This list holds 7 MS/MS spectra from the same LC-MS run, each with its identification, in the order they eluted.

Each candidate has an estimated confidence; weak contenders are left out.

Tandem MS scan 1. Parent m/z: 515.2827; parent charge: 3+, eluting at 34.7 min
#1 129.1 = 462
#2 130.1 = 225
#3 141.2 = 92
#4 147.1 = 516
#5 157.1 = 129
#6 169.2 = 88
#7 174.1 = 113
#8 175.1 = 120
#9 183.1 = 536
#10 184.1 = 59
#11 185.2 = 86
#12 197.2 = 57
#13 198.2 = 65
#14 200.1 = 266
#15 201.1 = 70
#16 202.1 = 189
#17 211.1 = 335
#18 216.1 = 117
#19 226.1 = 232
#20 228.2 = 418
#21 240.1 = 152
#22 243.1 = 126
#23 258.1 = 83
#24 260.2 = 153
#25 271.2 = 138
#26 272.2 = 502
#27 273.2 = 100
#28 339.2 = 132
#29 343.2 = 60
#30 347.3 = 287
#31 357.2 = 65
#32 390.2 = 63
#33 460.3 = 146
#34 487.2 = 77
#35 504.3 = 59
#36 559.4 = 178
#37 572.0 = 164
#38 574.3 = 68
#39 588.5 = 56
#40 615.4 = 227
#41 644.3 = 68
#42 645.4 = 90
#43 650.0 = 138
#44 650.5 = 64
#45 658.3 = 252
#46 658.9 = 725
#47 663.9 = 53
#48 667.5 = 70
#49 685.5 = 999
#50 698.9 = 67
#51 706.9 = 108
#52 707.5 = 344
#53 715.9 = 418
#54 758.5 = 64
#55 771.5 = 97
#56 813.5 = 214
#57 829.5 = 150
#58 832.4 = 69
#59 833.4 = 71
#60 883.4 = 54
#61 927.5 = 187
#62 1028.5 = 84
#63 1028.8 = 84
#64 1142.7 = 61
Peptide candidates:
* LNSSNTNKPQLSIK | very high
Modified residues: none
Mass error: -6.7 ppm
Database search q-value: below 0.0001
Neutral mass: 1542.826 Da
Stretches of unproven order: none
Peak annotations: 129.1 -> y1-H2O, 147.1 -> y1, 174.1 -> y3^2, 200.1 -> a2, 211.1 -> b2-NH3, 228.2 -> b2, 243.1 -> y2-NH3, 260.2 -> y2, 272.2 -> y7^3, 343.2 -> y6^2, 347.3 -> y3, 357.2 -> b7-H2O^2, 460.3 -> y4, 572.0 -> y10^2, 588.5 -> y5, 615.4 -> y11^2, 650.0 -> y12-H2O^2, 658.9 -> y12^2, 667.5 -> y6-H2O, 685.5 -> y6, 706.9 -> y13-H2O^2, 715.9 -> y13^2, 813.5 -> y7, 927.5 -> y8, 1028.5 -> y9, 1142.7 -> y10

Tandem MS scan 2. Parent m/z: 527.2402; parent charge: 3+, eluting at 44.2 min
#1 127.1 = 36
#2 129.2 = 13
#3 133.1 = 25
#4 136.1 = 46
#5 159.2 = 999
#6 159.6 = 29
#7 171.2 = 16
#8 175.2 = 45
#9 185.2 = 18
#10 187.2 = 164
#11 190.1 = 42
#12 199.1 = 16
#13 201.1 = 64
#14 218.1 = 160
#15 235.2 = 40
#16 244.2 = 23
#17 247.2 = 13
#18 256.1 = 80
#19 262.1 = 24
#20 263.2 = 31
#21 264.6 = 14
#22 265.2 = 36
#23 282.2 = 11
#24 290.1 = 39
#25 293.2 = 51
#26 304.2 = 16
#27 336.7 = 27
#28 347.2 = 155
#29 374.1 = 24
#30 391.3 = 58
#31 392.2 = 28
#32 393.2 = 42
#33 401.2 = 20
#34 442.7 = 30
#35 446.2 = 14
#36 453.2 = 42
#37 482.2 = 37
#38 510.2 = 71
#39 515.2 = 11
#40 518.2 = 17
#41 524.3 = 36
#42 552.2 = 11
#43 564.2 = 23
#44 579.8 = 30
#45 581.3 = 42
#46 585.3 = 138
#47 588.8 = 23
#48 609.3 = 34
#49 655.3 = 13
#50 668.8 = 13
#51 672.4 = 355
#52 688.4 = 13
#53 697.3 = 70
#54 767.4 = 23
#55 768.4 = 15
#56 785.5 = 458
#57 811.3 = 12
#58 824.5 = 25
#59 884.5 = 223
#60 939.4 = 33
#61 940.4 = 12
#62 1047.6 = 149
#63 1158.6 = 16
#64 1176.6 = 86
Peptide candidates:
* SVGC[Carbamidomethyl]EYVLSGHSER | very high
Modified residues: carbamidomethylation on C4
Mass error: -6.9 ppm
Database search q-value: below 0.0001
Neutral mass: 1578.699 Da
Stretches of unproven order: S1-V2, G10-H11
Peak annotations: 136.1 -> imm Y, 159.2 -> a2, 175.2 -> y1, 187.2 -> b2, 244.2 -> b3, 293.2 -> y5^2, 304.2 -> y2, 336.7 -> y6^2, 374.1 -> y3-NH3, 391.3 -> y3, 442.7 -> y8^2, 510.2 -> y4-H2O, 524.3 -> y9^2, 579.8 -> y10-H2O^2, 585.3 -> y5, 588.8 -> y10^2, 672.4 -> y6, 697.3 -> y12^2, 785.5 -> y7, 884.5 -> y8, 1047.6 -> y9, 1176.6 -> y10

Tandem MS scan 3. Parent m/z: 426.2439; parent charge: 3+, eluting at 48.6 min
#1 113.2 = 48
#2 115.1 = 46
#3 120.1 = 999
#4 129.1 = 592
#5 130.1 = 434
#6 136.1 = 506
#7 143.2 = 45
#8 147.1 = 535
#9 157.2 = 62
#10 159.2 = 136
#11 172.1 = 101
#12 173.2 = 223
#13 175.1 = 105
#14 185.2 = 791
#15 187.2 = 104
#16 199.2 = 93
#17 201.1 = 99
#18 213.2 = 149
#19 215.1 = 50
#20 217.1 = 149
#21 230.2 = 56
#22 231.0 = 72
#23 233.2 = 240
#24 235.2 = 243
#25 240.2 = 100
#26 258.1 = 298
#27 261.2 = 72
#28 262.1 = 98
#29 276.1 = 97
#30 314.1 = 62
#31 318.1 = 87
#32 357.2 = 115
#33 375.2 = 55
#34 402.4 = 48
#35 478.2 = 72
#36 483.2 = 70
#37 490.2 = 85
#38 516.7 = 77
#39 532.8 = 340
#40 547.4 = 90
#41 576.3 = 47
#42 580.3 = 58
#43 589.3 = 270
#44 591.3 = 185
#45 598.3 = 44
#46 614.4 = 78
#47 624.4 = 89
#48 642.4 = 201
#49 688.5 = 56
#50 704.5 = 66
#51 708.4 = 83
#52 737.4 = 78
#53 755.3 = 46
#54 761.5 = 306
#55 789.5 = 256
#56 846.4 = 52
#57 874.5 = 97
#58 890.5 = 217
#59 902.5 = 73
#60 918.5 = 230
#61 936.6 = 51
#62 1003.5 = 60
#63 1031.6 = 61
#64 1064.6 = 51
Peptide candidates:
* VITVRPTSFEK | very high
Modified residues: none
Mass error: -6.9 ppm
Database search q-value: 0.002
Neutral mass: 1275.710 Da
Stretches of unproven order: V4-R5, P6-F9
Peak annotations: 120.1 -> imm F, 129.1 -> y1-H2O, 147.1 -> y1, 185.2 -> a2, 213.2 -> b2, 258.1 -> y2-H2O, 276.1 -> y2, 314.1 -> b3, 375.2 -> b7-H2O^2, 532.8 -> y9^2, 580.3 -> y10-H2O^2, 589.3 -> y10^2, 708.4 -> y6, 846.4 -> y7-H2O, 1064.6 -> y9

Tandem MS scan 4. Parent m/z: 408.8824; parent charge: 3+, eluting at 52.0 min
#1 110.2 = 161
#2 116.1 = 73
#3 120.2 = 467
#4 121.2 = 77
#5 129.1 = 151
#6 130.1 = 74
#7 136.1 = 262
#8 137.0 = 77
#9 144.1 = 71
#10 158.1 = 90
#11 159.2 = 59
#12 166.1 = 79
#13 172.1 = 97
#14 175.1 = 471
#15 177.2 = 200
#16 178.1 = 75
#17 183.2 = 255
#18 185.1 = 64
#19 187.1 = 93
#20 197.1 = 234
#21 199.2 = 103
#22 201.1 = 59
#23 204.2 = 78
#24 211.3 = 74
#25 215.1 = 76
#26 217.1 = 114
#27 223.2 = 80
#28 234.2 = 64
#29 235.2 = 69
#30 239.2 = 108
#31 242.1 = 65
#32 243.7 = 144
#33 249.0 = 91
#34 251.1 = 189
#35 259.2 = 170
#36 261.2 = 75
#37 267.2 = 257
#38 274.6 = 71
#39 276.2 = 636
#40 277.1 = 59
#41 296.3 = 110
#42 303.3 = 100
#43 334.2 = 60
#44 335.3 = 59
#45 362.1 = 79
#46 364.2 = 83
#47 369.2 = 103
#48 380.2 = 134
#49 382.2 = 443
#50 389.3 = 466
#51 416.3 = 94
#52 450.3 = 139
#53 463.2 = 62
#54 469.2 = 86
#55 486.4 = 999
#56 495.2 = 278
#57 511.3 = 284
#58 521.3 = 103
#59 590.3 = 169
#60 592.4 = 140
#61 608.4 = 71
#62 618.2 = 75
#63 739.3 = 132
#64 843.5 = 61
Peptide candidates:
* MIHEIDPITR | very high
Modified residues: none
Mass error: -6.4 ppm
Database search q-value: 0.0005
Neutral mass: 1223.625 Da
Stretches of unproven order: M1-H3, I5-D6
Peak annotations: 110.2 -> imm H, 175.1 -> y1, 217.1 -> a2, 243.7 -> y4^2, 259.2 -> y2-NH3, 276.2 -> y2, 364.2 -> b3-H2O, 382.2 -> b3, 389.3 -> y3, 469.2 -> y4-NH3, 486.4 -> y4, 511.3 -> b4, 739.3 -> b6, 843.5 -> y7

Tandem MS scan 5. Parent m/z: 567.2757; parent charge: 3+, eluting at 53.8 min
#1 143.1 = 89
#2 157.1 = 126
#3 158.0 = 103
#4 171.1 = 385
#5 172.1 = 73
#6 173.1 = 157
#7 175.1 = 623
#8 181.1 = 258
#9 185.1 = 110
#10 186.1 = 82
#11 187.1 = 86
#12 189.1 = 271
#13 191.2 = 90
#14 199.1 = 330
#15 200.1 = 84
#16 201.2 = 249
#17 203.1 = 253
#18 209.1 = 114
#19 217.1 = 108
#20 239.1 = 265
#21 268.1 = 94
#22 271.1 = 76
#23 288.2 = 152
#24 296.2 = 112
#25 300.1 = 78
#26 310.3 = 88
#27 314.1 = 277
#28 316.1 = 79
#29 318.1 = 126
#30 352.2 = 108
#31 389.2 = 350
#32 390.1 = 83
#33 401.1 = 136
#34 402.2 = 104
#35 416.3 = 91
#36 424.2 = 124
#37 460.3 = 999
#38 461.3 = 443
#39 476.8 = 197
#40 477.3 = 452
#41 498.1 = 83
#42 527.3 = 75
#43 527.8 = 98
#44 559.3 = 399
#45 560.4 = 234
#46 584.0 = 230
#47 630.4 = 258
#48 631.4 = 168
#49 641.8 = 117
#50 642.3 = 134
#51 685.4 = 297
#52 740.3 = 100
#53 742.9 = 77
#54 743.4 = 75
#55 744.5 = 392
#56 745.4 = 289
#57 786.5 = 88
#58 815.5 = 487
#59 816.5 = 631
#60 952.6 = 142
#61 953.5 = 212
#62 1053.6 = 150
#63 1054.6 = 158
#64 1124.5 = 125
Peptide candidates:
* ESDSDLTHANAVATIR | very high
Modified residues: none
Mass error: -7.1 ppm
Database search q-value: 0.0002
Neutral mass: 1698.805 Da
Stretches of unproven order: E1-S2, D3-S4
Peak annotations: 157.1 -> y1-H2O, 175.1 -> y1, 189.1 -> a2, 199.1 -> b2-H2O, 217.1 -> b2, 271.1 -> y2-NH3, 288.2 -> y2, 314.1 -> b3-H2O, 316.1 -> y6^2, 352.2 -> y10^3, 389.2 -> y3, 390.1 -> y3 M+1, 401.1 -> b4-H2O, 460.3 -> y4, 476.8 -> y9^2, 527.8 -> y10^2, 559.3 -> y5, 584.0 -> y11^2, 630.4 -> y6, 641.8 -> y12^2, 742.9 -> y14^2, 744.5 -> y7, 815.5 -> y8, 952.6 -> y9, 1053.6 -> y10

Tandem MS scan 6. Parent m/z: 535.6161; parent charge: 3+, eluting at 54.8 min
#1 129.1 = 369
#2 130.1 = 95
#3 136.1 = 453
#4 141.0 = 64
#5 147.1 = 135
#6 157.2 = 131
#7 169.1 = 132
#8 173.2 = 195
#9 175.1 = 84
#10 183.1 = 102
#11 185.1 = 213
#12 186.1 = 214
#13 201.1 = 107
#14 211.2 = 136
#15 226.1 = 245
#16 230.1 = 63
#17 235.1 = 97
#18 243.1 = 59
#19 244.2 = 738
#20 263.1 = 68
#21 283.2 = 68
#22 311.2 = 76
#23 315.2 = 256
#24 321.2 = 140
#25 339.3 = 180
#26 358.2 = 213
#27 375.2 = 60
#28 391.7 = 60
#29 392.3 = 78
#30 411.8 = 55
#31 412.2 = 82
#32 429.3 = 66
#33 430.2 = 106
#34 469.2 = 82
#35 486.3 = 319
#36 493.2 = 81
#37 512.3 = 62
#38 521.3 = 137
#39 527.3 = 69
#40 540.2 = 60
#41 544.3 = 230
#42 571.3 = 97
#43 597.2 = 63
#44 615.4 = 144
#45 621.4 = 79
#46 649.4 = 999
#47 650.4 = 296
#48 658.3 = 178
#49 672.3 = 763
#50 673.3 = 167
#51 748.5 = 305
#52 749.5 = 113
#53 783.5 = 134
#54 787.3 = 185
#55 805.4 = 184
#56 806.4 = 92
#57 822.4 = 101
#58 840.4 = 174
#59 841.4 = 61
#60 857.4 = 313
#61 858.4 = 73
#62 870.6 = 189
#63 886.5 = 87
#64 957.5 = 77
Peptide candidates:
* KPIFYVGQGANDAPK | very high
Modified residues: none
Mass error: -5.8 ppm
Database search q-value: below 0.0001
Neutral mass: 1603.826 Da
Stretches of unproven order: K1-P2
Peak annotations: 129.1 -> y1-H2O, 136.1 -> imm Y, 147.1 -> y1, 226.1 -> b2, 244.2 -> y2, 315.2 -> y3, 321.2 -> b3-H2O, 339.3 -> b3, 391.7 -> y8-H2O^2, 412.2 -> y4-H2O, 429.3 -> y9^2, 430.2 -> y4, 486.3 -> b4, 527.3 -> y5-NH3, 544.3 -> y5, 597.2 -> y6-H2O, 615.4 -> y6, 621.4 -> a5, 649.4 -> b5, 650.4 -> b5 M+1, 672.3 -> y7, 673.3 -> y7 M+1, 748.5 -> b6, 749.5 -> b6 M+1, 805.4 -> b7, 806.4 -> b7 M+1, 840.4 -> y9-NH3, 841.4 -> y9-NH3 M+1, 857.4 -> y9, 858.4 -> y9 M+1

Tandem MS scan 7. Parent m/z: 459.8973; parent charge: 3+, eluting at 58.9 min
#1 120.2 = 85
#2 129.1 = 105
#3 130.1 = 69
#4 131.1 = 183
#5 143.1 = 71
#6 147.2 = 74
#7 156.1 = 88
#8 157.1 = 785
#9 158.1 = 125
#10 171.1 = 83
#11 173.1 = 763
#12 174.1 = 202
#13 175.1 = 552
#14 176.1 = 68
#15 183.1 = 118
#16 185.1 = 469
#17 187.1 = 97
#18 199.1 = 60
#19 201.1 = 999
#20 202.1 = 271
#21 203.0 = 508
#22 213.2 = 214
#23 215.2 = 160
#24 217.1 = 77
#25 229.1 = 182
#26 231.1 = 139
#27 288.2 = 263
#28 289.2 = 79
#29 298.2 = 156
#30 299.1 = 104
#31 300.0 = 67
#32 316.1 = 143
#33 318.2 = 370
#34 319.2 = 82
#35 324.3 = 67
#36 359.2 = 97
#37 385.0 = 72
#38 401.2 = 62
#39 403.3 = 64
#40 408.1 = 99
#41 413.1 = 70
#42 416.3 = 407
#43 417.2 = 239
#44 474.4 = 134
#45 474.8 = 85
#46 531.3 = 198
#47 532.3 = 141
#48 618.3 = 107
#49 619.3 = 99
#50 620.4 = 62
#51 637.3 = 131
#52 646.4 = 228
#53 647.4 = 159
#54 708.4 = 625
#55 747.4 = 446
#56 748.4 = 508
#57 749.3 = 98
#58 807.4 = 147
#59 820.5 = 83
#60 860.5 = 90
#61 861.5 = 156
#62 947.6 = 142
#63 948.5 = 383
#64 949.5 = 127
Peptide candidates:
* SDDISLTDDLRK | very high
Modified residues: none
Mass error: -6.0 ppm
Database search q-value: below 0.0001
Neutral mass: 1376.670 Da
Stretches of unproven order: S1-D2, L10-R11
Peak annotations: 129.1 -> y1-H2O, 147.2 -> y1, 175.1 -> a2, 185.1 -> b2-H2O, 203.0 -> b2, 316.1 -> b6^2, 318.2 -> b3, 403.3 -> a4, 413.1 -> b4-H2O, 416.3 -> y3, 474.4 -> y8^2, 531.3 -> y4, 646.4 -> y5, 747.4 -> y6, 860.5 -> y7, 947.6 -> y8

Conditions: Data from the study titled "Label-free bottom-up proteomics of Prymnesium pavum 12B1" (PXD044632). organism=Prymnesium parvum. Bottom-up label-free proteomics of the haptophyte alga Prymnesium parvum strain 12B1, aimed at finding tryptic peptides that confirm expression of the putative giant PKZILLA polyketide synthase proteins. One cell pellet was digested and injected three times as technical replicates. Sample details: strain: 12B1; material: lyophilized cell pellet; extract: tryptic peptides (urea/SDS lysate). Cleaved with trypsin. The measurements used Orbitrap Fusion as the mass spectrometer and HCD for fragmentation. MS2 resolution: low (0.5 m/z tolerance).